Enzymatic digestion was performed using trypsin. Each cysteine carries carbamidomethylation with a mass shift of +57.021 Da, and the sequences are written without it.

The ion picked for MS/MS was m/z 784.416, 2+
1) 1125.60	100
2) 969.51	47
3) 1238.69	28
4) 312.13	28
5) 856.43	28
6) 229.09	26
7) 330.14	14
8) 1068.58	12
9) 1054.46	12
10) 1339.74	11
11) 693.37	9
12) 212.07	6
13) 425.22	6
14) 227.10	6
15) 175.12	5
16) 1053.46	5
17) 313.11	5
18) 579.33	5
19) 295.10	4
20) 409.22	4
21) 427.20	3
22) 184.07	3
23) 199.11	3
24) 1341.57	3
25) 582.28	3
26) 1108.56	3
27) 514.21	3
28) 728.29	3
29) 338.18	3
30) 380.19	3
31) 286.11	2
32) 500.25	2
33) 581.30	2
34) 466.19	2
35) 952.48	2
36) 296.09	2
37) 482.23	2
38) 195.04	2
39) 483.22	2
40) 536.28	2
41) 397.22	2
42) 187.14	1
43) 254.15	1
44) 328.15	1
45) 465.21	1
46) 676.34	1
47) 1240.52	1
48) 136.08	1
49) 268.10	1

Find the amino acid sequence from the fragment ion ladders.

The precursor at m/z 784.416 with charge 2+ has a neutral mass of 1566.817 Da.

Reading from the C-terminal end, the y series starts at water plus a proton (19.018):
y1 175.12: +156.10 = R
y2 338.18: +163.06 = Y
y3 409.22: +71.04 = A
y5 579.33: +170.11 = a gap, perhaps A + V, or G + L/I
y6 693.37: +114.04 = N
y7 856.43: +163.06 = Y
y8 969.51: +113.08 = L/I
y9 1068.58: +99.07 = V
y10 1125.60: +57.02 = G
y11 1238.69: +113.09 = L/I
y12 1339.74: +101.05 = T
What is left from the last y ion to MH+: 228.08 = a gap, perhaps M + P, or N + N

b ladder, starting at 1.007 for a proton, read from the N-terminus:
b2 229.09: +228.08 = a gap, perhaps M + P, or N + N
b3 330.14: +101.05 = T
b5 500.25: +170.11 = a gap, perhaps A + V, or G + L/I

What the steps support is <228.08>TLGVLYN<170.11>AYR; they leave the rest open. L stands for leucine or isoleucine, which have the same mass.

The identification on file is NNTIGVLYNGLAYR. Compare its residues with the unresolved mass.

- NN: calculated 228.086, observed 228.08
- GL: calculated 170.106, observed 170.11
The whole peptide comes to 1566.815 Da, against 1566.817 measured.

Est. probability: 0.99
Peak assignments:
immonium Y: 136.08
y1: 175.12
b2-NH3: 212.07
b2: 229.09
b3-H2O: 312.13
b3-NH3: 313.11
b3: 330.14
y2: 338.18
y3: 409.22
b4-H2O: 425.22
b5-H2O: 482.23
b5-NH3: 483.22
b5: 500.25
y5: 579.33
b6-H2O: 581.30
b6-NH3: 582.28
y6-NH3: 676.34
y6: 693.37
y7: 856.43
y8-NH3: 952.48
y8: 969.51
y9: 1068.58
y10: 1125.60
y11: 1238.69
y12: 1339.74